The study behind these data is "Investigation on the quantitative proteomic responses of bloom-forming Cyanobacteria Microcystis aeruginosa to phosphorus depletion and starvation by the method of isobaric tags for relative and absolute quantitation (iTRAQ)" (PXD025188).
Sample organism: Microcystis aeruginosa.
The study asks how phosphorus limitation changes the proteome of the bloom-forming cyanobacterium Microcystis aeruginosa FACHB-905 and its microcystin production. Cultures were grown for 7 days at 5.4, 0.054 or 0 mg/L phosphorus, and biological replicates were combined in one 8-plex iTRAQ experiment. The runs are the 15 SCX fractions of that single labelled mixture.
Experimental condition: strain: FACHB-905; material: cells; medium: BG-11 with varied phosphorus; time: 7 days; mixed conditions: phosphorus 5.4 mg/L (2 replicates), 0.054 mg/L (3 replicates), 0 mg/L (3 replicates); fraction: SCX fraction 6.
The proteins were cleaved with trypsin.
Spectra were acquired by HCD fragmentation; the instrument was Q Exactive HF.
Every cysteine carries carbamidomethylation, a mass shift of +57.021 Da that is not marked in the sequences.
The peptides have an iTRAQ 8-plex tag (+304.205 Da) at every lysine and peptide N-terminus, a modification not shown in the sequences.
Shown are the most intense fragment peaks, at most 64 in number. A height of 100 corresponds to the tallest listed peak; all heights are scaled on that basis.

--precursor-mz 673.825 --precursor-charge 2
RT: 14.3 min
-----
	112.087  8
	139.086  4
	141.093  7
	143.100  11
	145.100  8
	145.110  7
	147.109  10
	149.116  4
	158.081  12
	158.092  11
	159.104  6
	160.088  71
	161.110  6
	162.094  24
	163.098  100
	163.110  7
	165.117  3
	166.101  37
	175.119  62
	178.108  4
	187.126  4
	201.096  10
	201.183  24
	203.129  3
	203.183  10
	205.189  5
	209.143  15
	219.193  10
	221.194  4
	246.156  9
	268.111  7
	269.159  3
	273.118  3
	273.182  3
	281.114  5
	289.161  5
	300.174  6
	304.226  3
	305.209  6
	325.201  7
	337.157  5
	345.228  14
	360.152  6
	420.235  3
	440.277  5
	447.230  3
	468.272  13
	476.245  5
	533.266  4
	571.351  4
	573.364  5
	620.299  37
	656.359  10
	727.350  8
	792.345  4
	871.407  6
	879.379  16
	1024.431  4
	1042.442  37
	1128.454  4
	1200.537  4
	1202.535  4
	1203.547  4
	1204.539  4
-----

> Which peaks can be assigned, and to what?
- y1, 175.12
- y4, 476.25
- y5, 533.27
- y6, 620.30
- y8, 792.35
- y9, 879.38
- b1, 468.27
- b4, 727.35
- b6, 871.41
- y1-NH3, 158.09
- y2-NH3, 273.12
- y3-NH3, 360.15
- a1, 440.28
- imm R-NH3, 112.09

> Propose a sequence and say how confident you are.
YSGDSGVSDR
Reliability: 99%

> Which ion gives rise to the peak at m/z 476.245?
The peak at m/z 476.245 is the ion y4, which here means the last 4 residues (VSDR), charge 1+.

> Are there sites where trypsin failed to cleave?
Zero.

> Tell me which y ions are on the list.
y1, y4, y5, y6, y8 and y9.

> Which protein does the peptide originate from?
Cell division protein (ftsH, B0JPM0), residues 472 to 481.